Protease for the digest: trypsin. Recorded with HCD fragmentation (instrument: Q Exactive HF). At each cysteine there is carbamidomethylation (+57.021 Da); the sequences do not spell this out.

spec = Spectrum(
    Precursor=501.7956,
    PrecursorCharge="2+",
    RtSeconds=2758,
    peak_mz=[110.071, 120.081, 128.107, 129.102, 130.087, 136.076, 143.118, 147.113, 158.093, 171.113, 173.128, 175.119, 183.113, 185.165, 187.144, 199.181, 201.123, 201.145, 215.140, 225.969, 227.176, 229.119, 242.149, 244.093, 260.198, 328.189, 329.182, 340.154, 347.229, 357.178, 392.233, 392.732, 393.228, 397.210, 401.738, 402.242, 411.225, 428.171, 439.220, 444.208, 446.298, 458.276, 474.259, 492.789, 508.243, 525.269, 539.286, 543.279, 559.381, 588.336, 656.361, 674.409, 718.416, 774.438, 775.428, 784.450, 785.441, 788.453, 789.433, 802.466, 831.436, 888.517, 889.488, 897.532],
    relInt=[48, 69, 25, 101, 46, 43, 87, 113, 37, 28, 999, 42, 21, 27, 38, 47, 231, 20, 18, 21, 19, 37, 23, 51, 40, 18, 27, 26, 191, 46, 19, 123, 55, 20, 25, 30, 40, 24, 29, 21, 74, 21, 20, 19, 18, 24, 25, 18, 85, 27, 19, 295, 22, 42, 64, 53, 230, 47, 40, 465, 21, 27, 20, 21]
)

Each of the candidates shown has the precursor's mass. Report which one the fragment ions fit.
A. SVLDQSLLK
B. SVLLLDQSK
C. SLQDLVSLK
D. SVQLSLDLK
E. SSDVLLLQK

(C)
How many b and y ions match? 4 for A, 2 for B, 13 for C, 3 for D and 2 for E.

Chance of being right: 99%
Ion assignments: 147.113 (y1), 260.198 (y2), 347.229 (y3), 446.298 (y4), 559.381 (y5), 674.409 (y6), 802.466 (y7), 401.738 (y7(2+)), 458.276 (y8(2+)), 201.123 (b2), 329.182 (b3), 444.208 (b4), 656.361 (b6), 129.102 (y1-18), 130.087 (y1-17), 215.140 (y4-17(2+)), 784.450 (y7-18), 785.441 (y7-17), 392.732 (y7-18(2+)), 897.532 (y8-18), 183.113 (b2-18), 539.286 (b5-18), 173.128 (a2), 492.789 (prec-18(2+)), 229.119 (int(DL)), 242.149 (int(LQ)), 244.093 (int(QD)), 328.189 (int(DLV)), 357.178 (int(LQD))